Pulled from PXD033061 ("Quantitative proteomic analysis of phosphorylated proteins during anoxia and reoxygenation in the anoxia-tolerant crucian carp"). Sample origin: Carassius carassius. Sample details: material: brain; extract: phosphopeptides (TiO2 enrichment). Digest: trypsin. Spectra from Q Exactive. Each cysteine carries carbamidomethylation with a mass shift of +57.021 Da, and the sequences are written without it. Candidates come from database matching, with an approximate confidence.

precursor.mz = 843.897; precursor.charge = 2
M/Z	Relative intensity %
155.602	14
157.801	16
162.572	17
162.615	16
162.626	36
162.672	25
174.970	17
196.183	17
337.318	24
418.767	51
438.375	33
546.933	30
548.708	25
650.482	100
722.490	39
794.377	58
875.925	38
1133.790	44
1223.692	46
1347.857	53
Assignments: none made
First choice: not identified
Observed mass: 1685.779 Da